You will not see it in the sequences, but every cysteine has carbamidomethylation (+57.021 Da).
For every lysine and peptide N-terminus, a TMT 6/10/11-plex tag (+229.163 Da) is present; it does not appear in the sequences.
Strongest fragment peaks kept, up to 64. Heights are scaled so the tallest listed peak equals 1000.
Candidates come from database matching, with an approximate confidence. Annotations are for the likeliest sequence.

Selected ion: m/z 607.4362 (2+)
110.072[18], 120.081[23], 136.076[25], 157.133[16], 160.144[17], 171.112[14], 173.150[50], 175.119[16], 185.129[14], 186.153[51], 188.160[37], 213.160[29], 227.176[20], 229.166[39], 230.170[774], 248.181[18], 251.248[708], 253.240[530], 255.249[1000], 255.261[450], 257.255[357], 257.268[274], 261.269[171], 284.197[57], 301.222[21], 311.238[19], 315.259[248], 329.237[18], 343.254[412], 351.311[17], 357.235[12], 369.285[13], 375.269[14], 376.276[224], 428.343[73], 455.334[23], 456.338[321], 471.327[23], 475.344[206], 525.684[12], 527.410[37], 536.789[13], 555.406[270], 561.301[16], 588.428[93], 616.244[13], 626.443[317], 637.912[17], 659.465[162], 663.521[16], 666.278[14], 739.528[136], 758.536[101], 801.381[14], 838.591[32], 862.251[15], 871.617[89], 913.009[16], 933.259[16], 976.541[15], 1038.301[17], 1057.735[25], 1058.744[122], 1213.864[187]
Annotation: 376.276 is y1; 475.344 is y2; 588.428 is y3; 659.465 is y4; 758.536 is y5; 871.617 is y6; 343.254 is b1; 456.338 is b2; 555.406 is b3; 626.443 is b4; 739.528 is b5; 838.591 is b6; 315.259 is a1; 428.343 is a2; 527.410 is a3; 1213.864 is prec; 284.197 is internal-LVA; 230.170 is cleaved tag
Potential peptides:
* LLVAIVK (confidence 99%)
Molecular formula: C53[13C]8H110N10[15N]2O12 | Theoretical neutral mass: 1212.8575 Da | Matched intensity: 46% | Neutral mass: 1212.858 Da

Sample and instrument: Organism: Cyprinodon variegatus. Sample conditions: run type: fraction series; material: liver; sex: male; TMT mix: 5 ethinyl estradiol 100 ng/L pools and 5 solvent control (DMSO) pools; time: 7 days exposure. Protein cleavage by trypsin. Acquisition instrument: LTQ Orbitrap Elite.